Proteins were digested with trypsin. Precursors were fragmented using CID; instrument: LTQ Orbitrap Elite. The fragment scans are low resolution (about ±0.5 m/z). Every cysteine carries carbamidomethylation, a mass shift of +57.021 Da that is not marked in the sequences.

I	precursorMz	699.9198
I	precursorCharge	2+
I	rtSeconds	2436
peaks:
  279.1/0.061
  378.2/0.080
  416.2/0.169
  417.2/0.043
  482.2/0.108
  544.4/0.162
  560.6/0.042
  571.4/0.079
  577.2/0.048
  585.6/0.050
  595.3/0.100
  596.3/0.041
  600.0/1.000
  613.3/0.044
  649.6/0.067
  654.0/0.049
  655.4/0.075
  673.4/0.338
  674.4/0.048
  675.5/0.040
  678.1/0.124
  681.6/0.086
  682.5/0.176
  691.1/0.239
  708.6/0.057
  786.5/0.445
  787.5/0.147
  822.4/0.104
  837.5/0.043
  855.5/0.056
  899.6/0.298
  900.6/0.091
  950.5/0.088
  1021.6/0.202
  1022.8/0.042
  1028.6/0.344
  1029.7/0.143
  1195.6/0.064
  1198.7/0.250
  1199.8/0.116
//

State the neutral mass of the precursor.
1397.825 Da, obtained as 2 × (m/z − 1.00728).

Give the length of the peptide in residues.
Its length is 13 residues.

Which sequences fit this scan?
TVGLELLEKGIAR (prob. 99%)

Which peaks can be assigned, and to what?
600.0  y11(2+)
786.5  y7
1028.6  y9
673.4  y6
899.6  y8
1198.7  y11
691.1  precursor-H2O(2+)
416.2  y4
544.4  y5
787.5  y7 13C
1029.7  y9 13C
1199.8  y11 13C
482.2  b5-H2O
595.3  b6-H2O
900.6  y8 13C
571.4  y10(2+)
655.4  y6-H2O
649.6  y12(2+)
708.6  b7-H2O
855.5  b8
674.4  y6 13C
613.3  b6
837.5  b8-H2O
417.2  y4 13C
596.3  b6-H2O 13C

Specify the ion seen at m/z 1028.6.
m/z 1028.6 = y9; the last 9 residues (ELLEKGIAR), charge 1+.

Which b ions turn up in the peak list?
b6 and b8.